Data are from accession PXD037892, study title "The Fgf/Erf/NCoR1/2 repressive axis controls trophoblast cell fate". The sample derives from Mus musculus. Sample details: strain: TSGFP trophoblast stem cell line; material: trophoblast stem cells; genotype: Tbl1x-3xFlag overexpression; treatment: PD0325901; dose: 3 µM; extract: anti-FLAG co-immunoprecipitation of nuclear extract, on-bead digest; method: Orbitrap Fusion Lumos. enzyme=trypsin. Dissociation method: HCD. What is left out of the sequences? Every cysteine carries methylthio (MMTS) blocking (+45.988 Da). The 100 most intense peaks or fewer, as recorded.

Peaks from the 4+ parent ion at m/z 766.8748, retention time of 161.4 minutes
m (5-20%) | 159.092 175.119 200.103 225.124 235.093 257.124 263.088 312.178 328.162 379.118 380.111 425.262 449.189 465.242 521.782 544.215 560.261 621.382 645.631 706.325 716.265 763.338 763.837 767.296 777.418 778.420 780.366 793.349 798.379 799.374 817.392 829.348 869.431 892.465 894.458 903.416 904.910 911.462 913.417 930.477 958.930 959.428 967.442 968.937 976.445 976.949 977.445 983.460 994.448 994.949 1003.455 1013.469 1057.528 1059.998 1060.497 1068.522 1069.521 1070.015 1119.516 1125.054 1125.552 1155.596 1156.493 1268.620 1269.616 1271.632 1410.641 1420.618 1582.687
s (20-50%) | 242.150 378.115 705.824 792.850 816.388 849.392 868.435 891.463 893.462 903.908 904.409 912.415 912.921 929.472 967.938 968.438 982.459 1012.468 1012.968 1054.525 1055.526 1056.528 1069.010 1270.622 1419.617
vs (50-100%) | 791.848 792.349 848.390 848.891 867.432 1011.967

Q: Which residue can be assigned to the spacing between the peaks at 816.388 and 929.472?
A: Taking the difference yields 113.084, in agreement with leucine or isoleucine (L/I), residue mass 113.084.

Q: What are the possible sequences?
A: LQETASWLLAQQLGDGSFHDPCPVIHR (confidence 99%)

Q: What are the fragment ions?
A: 159.09: immonium W; 175.12: y1; 200.10: int(AQ); 225.12: b2-NH3; 242.15: b2; 257.12: int(QQ); 312.18: y2; 328.16: y8+++; 425.26: y3; 560.26: y9++; 621.38: y5; 705.82: y12++; 706.33: y12++ iso1; 763.34: y13++; 763.84: y13++ iso1; 791.85: y14++; 792.35: y14++ iso1; 792.85: y14++ iso2; 793.35: y14++ iso3; 798.38: b7-H2O; 816.39: b7; 817.39: b7 iso1; 848.39: y15++; 848.89: y15++ iso1; 849.39: y15++ iso2; 867.43: y7; 868.44: y7 iso1; 869.43: y7 iso2; 903.42: y16-H2O++; 903.91: y16-NH3++; 904.41: y16-NH3++ iso1; 904.91: y16-NH3++ iso2; 911.46: b8-H2O; 912.42: y16++; 912.92: y16++ iso1; 913.42: y16++ iso2; 929.47: b8; 930.48: b8 iso1; 967.44: y17-H2O++; 967.94: y17-NH3++; 968.44: y17-NH3++ iso1; 968.94: y17-NH3++ iso2; 976.45: y17++; 976.95: y17++ iso1; 977.45: y17++ iso2; 982.46: y8; 983.46: y8 iso1; 1003.46: y18-NH3++; 1011.97: y18++; 1012.47: y18++ iso1; 1012.97: y18++ iso2; 1013.47: y18++ iso3; 1060.00: y19-NH3++; 1060.50: y19-NH3++ iso1; 1119.52: y9; 1125.05: y20++; 1125.55: y20++ iso1; 1410.64: y12; 1582.69: y14
Further peaks fit a co-eluting peptide: ICDVYNSVMDVVK (2+, m/z 765.86): 263.09: b2; 378.12: b3; 777.42: y7; 891.46: y8; 1054.53: y9; 1268.62: y11